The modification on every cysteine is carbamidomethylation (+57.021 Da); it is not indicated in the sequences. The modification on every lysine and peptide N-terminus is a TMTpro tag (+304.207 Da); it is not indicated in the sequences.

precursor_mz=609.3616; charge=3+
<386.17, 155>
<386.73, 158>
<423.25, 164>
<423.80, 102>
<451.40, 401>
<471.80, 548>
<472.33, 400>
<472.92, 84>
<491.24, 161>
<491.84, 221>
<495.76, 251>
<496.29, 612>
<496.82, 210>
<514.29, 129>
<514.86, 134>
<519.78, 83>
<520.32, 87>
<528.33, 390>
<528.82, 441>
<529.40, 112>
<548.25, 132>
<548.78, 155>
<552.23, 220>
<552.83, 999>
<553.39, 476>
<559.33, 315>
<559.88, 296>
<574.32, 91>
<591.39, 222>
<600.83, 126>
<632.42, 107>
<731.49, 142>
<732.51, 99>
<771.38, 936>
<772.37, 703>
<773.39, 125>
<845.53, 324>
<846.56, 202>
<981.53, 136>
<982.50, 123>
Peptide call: IITVNPLPEAGLER
Certainty: 90%
Modified residues: only the fixed ones | Molecular formula: C76[13C]7H141N19[15N]2O24 | Calculated monoisotopic mass: 1825.0634 Da | Bonds covered: 4 of 13 | Protein's organism: Streptomyces formicae | Measured neutral mass: 1825.063 Da
What each peak is:
- y7, 771.38
- y7(2+), 386.17
- y9, 981.53
- y9(2+), 491.24
- y10(2+), 548.78
- b3, 632.42
- b4, 731.49
- b5, 845.53
- b7(2+), 528.82
- b5+i, 846.56

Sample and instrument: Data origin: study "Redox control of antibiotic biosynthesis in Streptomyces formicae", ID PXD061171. This sample is of Streptomyces formicae origin. Sample conditions: material: whole-cell biomass; medium: SFM agar; time: 5 days growth. Digested with trypsin. Spectra were acquired by CID fragmentation; the instrument was Orbitrap Eclipse. Low-resolution MS/MS; allow 0.5 m/z on fragment masses.